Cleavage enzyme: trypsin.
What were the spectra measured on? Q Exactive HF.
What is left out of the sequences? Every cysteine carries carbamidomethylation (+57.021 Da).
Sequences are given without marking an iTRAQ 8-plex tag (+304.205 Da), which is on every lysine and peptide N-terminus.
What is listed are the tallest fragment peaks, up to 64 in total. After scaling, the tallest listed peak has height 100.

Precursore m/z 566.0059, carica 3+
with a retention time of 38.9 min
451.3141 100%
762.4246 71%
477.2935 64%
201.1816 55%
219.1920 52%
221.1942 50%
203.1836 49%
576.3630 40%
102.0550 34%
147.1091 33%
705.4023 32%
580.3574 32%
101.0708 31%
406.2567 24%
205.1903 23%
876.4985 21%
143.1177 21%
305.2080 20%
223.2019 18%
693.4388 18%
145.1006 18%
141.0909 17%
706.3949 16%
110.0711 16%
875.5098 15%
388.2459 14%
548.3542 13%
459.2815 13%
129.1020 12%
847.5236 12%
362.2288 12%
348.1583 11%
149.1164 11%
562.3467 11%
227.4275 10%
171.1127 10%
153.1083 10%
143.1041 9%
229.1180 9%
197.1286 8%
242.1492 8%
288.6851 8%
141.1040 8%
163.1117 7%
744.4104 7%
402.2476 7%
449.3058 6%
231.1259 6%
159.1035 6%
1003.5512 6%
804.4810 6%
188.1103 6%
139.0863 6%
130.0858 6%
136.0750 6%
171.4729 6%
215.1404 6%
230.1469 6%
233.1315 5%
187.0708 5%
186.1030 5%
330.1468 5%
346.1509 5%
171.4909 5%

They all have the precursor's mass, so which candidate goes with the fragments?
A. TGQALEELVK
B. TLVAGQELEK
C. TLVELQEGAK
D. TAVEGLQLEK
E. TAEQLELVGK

TAVEGLQLEK, labeled D. How many b and y ions does each candidate match? 2 for A, 4 for B, 2 for C, 9 for D and 3 for E.

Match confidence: almost certain, 99%
Fragment annotation: 451.31 is y1+; 580.36 is y2+; 693.44 is y3+; 406.26 is b1+; 477.29 is b2+; 576.36 is b3+; 705.40 is b4+; 762.42 is b5+; 875.51 is b6+; 562.35 is y2-H2O+; 402.25 is y4-H2O++; 459.28 is b2-H2O+; 744.41 is b5-H2O+; 101.07 is imm(Q); 102.06 is imm(E); 305.21 is intact tag